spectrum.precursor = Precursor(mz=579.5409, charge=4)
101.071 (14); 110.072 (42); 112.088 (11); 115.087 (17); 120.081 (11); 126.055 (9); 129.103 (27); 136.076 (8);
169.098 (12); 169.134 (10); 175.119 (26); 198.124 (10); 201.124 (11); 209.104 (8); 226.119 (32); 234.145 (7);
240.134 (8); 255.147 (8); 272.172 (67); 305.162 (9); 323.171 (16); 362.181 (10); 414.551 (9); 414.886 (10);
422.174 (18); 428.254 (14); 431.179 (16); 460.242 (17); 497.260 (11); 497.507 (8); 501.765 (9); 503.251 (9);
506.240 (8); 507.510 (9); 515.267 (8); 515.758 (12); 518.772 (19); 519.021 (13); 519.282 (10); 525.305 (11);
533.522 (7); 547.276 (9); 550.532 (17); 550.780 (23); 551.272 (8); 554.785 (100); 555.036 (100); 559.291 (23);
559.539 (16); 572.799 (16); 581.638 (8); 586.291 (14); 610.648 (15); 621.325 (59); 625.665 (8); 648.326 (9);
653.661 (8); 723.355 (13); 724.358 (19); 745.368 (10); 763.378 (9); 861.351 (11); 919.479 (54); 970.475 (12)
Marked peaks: 101.071 = Q immonium; 112.088 = R-17 immonium; 120.081 = F immonium; 129.103 = y1-18; 169.098 = b2-18; 428.254 = y4; 525.305 = y5; 586.291 = b11^2; 745.368 = b7
Proposed peptides:
1. SVERAAMAQNLGDDKGFPSPPK	60%
2. another sequence or form	40%

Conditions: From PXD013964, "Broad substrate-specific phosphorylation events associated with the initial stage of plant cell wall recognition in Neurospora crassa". The sample material stems from Neurospora crassa. Sample details: strain: FGSC 2489; genotype: wild type; medium: Vogel's salts, pre-grown on 2% sucrose; treatment: D-xylose; dose: 2 mM; time: 2 minute; extract: IMAC phosphopeptide enrichment. Digestion: trypsin. Mass spectrometer: Q Exactive.